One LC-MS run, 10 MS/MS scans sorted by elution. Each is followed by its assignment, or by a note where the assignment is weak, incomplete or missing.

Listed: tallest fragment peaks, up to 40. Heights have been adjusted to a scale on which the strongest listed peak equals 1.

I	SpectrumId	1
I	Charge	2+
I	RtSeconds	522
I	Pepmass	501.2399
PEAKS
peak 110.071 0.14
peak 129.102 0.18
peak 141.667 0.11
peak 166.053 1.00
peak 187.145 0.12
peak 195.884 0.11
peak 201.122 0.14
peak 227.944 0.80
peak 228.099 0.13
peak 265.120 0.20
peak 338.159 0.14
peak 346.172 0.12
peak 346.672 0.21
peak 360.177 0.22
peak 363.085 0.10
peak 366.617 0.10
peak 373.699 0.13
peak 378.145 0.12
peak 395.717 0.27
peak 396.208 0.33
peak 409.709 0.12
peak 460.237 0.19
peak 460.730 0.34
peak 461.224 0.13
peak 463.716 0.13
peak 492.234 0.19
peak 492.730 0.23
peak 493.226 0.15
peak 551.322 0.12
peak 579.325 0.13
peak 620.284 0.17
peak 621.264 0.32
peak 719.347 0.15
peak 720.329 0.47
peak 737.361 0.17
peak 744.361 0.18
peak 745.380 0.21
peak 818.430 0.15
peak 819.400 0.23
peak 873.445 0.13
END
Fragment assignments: y1 +M(ox) 166.053, y2 +V 265.120, y6 744.361, b6 737.361, y2-64 201.122, b3-17 378.145, b5-18 620.284, b5-17 621.264, b6-18 719.347, b6-17 720.329, b6-18^2+ 360.177, b7-18 818.430, b7-17 819.400, b7-18^2+ 409.709, prec-18^2+ 492.234, prec-17^2+ 492.730, imm(H) 110.071
Peptide matches: {"QEHKDVVM(ox)": "90%"}
PTMs: oxidation on M8; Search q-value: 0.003; Protein: Glial fibrillary acidic protein (Gfap, P03995); Order taken from the database: Q1-E2, H3-V6

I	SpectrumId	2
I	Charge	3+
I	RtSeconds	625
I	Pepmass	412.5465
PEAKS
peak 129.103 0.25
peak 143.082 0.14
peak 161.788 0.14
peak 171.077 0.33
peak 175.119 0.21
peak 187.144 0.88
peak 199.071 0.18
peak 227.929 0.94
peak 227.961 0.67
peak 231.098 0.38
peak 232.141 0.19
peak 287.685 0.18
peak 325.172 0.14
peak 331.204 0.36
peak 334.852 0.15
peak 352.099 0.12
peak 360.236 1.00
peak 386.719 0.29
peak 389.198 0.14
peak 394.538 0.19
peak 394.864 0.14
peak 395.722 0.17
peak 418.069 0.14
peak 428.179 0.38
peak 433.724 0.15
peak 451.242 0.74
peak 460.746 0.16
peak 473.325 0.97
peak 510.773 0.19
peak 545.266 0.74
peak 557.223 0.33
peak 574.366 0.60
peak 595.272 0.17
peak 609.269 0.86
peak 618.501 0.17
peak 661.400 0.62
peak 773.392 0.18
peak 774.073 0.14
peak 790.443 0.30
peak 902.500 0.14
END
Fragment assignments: y3 +GRK 360.236, y4 +I 473.325, y5 +T 574.366, y5^2+ 287.685, y6 +S 661.400, y6^2+ 331.204, y7 +E 790.443, y7^2+ 395.722, y9^2+ +TE 510.773, b10^2+ 545.266, y1-18 129.103, y7-18^2+ 386.719, y8-18^2+ 451.242, b2-17 199.071, b4-18 428.179, b5-18 557.223, internal TE 231.098
Peptide matches: {"QSTEESTIGRK": "99%"}
PTMs: none; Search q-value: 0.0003; Order taken from the database: Q1-S2, T3-E4, G9-R10

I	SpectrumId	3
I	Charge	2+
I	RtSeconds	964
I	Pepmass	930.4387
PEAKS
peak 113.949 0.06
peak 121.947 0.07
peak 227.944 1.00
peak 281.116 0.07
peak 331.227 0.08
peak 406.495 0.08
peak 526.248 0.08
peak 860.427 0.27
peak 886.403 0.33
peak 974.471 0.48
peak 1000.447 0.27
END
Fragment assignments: y8 886.403, y9 +N 1000.447, b8 860.427, b9 +N 974.471
Peptide matches: {"LVAGEM(ox)SRNEPDQGGQR": "60%"}

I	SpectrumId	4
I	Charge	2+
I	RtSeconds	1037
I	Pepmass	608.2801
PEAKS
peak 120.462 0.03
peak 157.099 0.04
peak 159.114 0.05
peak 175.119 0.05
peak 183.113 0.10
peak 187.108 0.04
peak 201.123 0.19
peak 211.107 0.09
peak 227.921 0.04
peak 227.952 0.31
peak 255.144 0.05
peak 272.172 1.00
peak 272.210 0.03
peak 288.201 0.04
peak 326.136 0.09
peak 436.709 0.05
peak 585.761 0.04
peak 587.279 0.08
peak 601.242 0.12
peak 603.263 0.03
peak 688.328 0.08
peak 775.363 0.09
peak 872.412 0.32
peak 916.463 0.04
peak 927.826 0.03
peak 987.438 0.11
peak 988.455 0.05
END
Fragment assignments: y1 +R 175.119, y2 +P 272.172, y5 +EAD 587.279, y6 +T 688.328, y7 +S 775.363, y8 +P 872.412, y8^2+ 436.709, y9 +D 987.438, y2-17 255.144, b2-18 211.107, b3-18 326.136, a2 201.123
Peptide matches: {"EVDPSTEADPR": "99%"}
PTMs: none; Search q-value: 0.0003; Protein: Isoform 2 of Sequestosome-1 (Sqstm1, Q64337-2); Order taken from the database: E1-V2, E7-D9

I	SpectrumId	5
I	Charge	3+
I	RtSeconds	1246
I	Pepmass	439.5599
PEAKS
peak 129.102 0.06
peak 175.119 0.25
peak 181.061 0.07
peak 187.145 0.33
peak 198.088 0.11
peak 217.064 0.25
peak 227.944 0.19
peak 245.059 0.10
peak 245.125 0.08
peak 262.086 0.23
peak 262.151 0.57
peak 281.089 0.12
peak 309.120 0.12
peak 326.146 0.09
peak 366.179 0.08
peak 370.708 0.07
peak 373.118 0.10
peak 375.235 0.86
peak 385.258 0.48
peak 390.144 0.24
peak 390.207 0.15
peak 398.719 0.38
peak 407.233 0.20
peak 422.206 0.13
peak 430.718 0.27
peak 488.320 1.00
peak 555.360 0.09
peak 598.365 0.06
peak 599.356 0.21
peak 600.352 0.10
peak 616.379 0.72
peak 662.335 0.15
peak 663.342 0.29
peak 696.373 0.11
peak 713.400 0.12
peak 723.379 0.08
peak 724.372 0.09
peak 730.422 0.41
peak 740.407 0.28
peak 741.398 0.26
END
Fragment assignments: y1 +R 175.119, y3 +PI 385.258, y5 +GI 555.360, b3-18 373.118
Peptide matches: {"M(ox)QDEKNGIPIR": "90%"}
PTMs: oxidation on M1; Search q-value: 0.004; Order taken from the database: M1-N6, G7-I8, P9-I10
Likely co-fragmented peptide: M(ox)NQLLSR, charge 2, m/z 439.23; its peaks: b2 262.086, y2 262.151, y3 375.235, b3 390.144, y4 488.320, y5 616.379, y6 730.422

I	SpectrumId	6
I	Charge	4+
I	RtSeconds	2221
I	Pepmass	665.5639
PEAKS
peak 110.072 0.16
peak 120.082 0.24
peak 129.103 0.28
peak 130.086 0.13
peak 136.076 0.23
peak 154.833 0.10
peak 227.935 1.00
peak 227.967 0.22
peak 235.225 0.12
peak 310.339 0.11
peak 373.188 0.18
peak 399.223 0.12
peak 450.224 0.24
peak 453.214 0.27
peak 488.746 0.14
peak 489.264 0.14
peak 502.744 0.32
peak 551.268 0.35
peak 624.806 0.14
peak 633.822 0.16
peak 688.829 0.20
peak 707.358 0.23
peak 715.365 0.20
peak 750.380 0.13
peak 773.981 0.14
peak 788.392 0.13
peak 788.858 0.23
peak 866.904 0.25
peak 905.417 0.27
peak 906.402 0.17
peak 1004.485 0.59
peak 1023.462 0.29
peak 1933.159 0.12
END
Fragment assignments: y4 450.224, y7 +SGL 707.358, y10 +DSN 1023.462, b8 905.417, b8^2+ 453.214, b9 +V 1004.485, b9^2+ 502.744, b10^2+ +P 551.268, b11^2+ +F 624.806, b12^2+ +Q 688.829, y1-18 129.103, y1-17 130.086, internal PFQ 373.188, imm(H) 110.072, imm(F) 120.082
Peptide matches: {"VELHSHSDVPFQM(ox)LDSNSGLSSEK": "90%"}
PTMs: oxidation on M13; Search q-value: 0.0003; Protein: Inositol hexakisphosphate kinase 1 (Ip6k1, Q6PD10); Order taken from the database: V1-D8, M13-L14, D15-N17, S18-L20, S21-K24

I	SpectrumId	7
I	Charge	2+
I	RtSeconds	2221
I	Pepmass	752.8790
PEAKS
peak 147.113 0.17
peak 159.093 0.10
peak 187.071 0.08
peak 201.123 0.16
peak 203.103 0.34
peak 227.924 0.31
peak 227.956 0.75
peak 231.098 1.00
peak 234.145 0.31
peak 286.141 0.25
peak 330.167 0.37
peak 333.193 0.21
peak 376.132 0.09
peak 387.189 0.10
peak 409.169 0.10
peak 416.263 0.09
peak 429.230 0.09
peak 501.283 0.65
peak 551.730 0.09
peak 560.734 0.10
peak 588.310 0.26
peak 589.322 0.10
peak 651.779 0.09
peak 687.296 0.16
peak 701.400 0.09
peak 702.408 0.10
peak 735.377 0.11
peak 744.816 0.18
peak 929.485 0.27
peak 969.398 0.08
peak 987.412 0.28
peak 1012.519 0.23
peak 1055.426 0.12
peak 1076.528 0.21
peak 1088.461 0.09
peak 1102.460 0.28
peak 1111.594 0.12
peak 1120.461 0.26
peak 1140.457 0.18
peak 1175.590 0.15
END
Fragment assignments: y1 +K 147.113, y2 +W 333.193, y4 +PA 501.283, y5 +S 588.310, y6 +L 701.400, y8 +NN 929.485, y9 +M(ox) 1076.528, y10 +V 1175.590, b2 +TE 231.098, b3 +V 330.167, y9-64 1012.519, y10-64 1111.594, a2 203.103, internal LS 201.123, internal M(ox)NN 376.132, imm(W) 159.093
Peptide matches: {"TEVVM(ox)NNLSPAWK": "99%"}
PTMs: oxidation on M5; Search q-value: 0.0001; Order taken from the database: T1-E2, P10-A11

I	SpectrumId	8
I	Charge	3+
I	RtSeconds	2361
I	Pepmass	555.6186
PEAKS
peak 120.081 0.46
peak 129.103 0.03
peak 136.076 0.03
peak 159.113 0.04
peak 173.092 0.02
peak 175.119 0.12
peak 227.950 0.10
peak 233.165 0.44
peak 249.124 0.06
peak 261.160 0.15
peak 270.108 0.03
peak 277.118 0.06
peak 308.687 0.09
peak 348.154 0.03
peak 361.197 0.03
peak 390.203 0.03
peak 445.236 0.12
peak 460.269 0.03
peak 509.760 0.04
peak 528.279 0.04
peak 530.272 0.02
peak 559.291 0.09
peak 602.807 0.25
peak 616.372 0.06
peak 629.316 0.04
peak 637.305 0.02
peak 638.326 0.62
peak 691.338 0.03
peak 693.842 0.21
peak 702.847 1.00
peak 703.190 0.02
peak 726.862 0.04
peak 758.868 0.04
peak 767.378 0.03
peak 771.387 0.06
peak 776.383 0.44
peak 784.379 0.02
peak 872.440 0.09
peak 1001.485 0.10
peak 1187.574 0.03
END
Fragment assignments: y1 +R 175.119, y2 +W 361.197, y3 +V 460.269, y4 +R 616.372, y4^2+ 308.687, y7^2+ +TGD 445.236, y8^2+ +E 509.760, y9^2+ +V 559.291, y10^2+ +S 602.807, y11^2+ +A 638.326, y12^2+ +E 702.847, b2 +LF 261.160, b3 +E 390.203, b7 776.383, y6-17 771.387, y7-17 872.440, y8-17 1001.485, y11-18^2+ 629.316, y12-18^2+ 693.842, y13-18^2+ 767.378, b11-18 1187.574, a2 233.165, internal FE-28 249.124, internal FE 277.118, internal FEA 348.154, imm(F) 120.081
Peptide matches: {"LFEASVETGDRVWR": "99%"}
PTMs: none; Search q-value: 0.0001; Protein: Cytosol aminopeptidase (Lap3, Q9CPY7); Order taken from the database: L1-F2, T8-D10

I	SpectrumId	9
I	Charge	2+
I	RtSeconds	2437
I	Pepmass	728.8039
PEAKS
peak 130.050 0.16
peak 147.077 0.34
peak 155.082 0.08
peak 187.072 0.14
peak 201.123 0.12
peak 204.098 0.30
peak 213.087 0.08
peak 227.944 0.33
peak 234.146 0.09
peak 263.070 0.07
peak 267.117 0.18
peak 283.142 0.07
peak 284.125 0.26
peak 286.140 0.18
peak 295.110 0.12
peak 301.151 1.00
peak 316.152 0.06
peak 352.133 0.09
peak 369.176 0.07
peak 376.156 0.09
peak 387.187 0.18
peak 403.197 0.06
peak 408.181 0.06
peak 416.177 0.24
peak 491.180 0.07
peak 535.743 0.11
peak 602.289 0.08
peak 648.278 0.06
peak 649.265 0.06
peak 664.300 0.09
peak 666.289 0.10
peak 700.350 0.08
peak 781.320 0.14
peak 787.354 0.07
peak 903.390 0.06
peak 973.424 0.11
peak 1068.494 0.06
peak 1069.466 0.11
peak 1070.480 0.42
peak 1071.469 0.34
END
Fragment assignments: y1 +Q 147.077, y2 +G 204.098, y3 +P 301.151, y4 +D 416.177, b2 +M(ox)F 295.110, b3 +G 352.133, b6 +SNL 666.289, b7 +D 781.320, y1-17 130.050, y2-17 187.072, y3-18 283.142, y3-17 284.125, b6-18 648.278, b6-17 649.265, a2 267.117, internal PG 155.082, internal DP 213.087, internal M(ox)D 263.070, internal DLM(ox) 376.156, internal DLM(ox)D 491.180
Peptide matches: {"M(ox)FGSNLDLM(ox)DPGQ": "90%"}
PTMs: oxidation on M1 and oxidation on M9; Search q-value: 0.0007; Protein: cAMP-dependent protein kinase type II-alpha regulatory subunit (Prkar2a, P12367); Order taken from the database: M1-F2, S4-L6, L8-M9

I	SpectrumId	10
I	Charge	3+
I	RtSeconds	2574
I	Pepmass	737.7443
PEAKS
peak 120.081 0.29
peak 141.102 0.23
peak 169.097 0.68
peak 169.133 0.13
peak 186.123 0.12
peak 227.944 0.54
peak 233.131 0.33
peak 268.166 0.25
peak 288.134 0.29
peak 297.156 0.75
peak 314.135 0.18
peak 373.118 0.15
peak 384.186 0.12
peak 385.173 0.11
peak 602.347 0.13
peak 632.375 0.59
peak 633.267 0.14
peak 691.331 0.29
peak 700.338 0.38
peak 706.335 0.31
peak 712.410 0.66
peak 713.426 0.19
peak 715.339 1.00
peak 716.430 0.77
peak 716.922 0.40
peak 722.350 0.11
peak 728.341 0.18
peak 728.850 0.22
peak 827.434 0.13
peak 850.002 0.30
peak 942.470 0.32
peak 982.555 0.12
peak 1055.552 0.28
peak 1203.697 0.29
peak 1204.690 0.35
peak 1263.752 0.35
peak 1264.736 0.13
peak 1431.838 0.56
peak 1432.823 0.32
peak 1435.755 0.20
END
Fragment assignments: y8 982.555, y11 +PLA 1263.752, y11^2+ 632.375, y13 +PA 1431.838, y13^2+ 716.430, y16^2+ +PAV 850.002, b3 +(ac)-SSP 314.135, b4 +A 385.173, internal PAV 268.166, internal PAQ 297.156, internal SPAQ 384.186
Peptide matches: {"(ac)-SSPAQPAVPAPLADLKIQHTK": "90%"}
PTMs: acetylation on the N-terminus; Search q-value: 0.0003; Protein: Aldehyde dehydrogenase 1A1 (Aldh1a1, P24549); Order taken from the database: S1-P3, P6-V8, P9-A10, P11-A13, D14-K21

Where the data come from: The study covers Mus musculus and Heterocephalus glaber. Experimental condition: extract: in-gel tryptic digest. For digestion, trypsin was used. MS2 spectra: HCD, acquired on Orbitrap Exploris 480.